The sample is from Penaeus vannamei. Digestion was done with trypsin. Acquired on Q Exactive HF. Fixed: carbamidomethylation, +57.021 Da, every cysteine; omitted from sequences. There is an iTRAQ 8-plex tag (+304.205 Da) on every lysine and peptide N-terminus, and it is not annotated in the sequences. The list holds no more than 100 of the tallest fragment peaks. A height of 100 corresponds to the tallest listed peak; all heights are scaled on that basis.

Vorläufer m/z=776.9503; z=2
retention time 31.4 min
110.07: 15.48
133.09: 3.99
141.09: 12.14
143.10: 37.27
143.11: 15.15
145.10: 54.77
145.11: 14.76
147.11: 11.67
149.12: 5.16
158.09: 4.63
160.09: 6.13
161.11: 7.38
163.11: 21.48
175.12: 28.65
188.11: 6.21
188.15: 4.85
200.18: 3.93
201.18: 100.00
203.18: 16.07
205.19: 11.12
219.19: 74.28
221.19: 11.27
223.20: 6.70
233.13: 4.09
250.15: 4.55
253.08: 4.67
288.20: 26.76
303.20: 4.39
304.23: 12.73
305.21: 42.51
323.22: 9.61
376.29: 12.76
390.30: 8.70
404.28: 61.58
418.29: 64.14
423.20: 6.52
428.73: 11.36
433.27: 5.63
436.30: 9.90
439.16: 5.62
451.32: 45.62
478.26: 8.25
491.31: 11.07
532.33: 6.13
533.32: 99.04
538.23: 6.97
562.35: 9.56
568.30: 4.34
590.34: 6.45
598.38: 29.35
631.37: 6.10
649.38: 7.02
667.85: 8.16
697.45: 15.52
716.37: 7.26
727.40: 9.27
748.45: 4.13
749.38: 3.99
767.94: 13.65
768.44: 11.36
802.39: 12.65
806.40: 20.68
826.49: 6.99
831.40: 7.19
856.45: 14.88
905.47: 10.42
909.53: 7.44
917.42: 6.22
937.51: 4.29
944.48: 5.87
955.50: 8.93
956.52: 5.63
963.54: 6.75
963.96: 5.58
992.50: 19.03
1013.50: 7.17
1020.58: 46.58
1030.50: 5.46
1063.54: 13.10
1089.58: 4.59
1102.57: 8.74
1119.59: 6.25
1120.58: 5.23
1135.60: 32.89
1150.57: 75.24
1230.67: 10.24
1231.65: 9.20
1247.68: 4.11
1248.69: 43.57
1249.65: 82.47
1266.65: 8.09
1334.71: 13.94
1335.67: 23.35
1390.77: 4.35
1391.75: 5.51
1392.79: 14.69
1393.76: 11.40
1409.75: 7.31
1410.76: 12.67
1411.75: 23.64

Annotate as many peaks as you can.
451.32 [y1+ +K]; 598.38 [y2+ +F]; 697.45 [y3+ +V]; 826.49 [y4+ +E]; 963.54 [y5+ +H]; 1020.58 [y6+ +G]; 1135.60 [y7+ +N(+0.98)]; 568.30 [y7++]; 418.29 [b1+ +L]; 533.32 [b2+ +N(+0.98)]; 590.34 [b3+ +G]; 727.40 [b4+ +H]; 856.45 [b5+ +E]; 428.73 [b5++]; 955.50 [b6+ +V]; 478.26 [b6++]; 1102.57 [b7+ +F]; 937.51 [b6-H2O+]; 390.30 [a1+]; 562.35 [a3+]; 767.94 [prec-H2O++]; 768.44 [prec-NH3++]; 423.20 [internal-GHEV]; 439.16 [internal-N(+0.98)GHE]; 110.07 [imm(H)]; 305.21 [cleaved tag]

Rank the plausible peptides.
LN(+0.98)GHEVFK
Estimated confidence: almost certain
Next best: none in contention

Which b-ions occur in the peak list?
b1, b2, b3, b4, b5, b6 and b7.

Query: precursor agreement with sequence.
Against the calculated m/z of 776.9508, the error is -0.6 ppm.